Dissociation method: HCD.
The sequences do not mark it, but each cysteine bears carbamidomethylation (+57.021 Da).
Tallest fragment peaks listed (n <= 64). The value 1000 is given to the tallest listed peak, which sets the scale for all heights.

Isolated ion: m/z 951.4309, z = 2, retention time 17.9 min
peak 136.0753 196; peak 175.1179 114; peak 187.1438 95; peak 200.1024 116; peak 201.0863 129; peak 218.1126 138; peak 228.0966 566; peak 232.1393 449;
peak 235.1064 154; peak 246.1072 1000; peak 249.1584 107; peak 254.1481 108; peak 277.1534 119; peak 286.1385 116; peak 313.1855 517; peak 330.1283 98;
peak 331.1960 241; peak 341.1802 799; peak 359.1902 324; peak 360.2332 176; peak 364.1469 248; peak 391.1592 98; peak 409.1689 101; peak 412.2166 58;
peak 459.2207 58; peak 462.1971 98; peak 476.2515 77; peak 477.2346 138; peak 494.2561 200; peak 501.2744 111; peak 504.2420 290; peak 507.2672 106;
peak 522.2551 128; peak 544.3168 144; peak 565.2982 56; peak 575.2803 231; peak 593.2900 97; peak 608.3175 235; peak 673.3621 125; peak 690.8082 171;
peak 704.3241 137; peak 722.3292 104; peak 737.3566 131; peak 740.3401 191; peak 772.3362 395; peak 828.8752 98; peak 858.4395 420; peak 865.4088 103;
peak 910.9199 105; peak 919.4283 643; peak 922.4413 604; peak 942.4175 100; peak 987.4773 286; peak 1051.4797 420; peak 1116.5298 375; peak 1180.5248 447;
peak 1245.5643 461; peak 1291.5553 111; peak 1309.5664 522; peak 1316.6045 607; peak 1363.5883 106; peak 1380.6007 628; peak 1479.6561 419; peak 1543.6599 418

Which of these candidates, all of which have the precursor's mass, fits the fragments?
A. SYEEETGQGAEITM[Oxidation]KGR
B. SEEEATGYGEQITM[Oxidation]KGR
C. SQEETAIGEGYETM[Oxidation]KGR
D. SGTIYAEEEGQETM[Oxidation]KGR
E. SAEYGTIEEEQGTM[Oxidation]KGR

Pick D, SGTIYAEEEGQETM[Oxidation]KGR. Count the b and y ions that match: 5 for A, 5 for B, 6 for C, 21 for D and 9 for E.

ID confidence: confident, 99%
Peaks accounted for:
b3: 246.1072
b4-H2O: 341.1802
precursor-CH4SO^2: 919.4283
y12: 1380.6007
y12-CH4SO: 1316.6045
y8: 922.4413
b3-H2O: 228.0966
y11: 1309.5664
y11-CH4SO: 1245.5643
y2: 232.1393
y10: 1180.5248
y8-CH4SO: 858.4395
y9: 1051.4797
y13-CH4SO: 1479.6561
y13: 1543.6599
y13^2: 772.3362
y10-CH4SO: 1116.5298
b4: 359.1902
b5-H2O: 504.2420
y9-CH4SO: 987.4773
YAE internal: 364.1469
a4: 331.1960
y5: 608.3175
b6-H2O: 575.2803
a5: 494.2561
immonium Y: 136.0753
y13-CH4SO^2: 740.3401
y3: 360.2332
y12^2: 690.8082
YA internal: 235.1064
y5-CH4SO: 544.3168
a3: 218.1126
IYAE internal: 477.2346
b7-H2O: 704.3241
y6: 737.3566
AE internal: 201.0863
b5: 522.2551
y6-CH4SO: 673.3621
IY internal: 277.1534
y1: 175.1179
y11-H2O: 1291.5553
IY-CO internal: 249.1584
y4: 507.2672
b7: 722.3292
y7: 865.4088
precursor-H2O^2: 942.4175
y14^2: 828.8752
AEE internal: 330.1283
b6: 593.2900
a6: 565.2982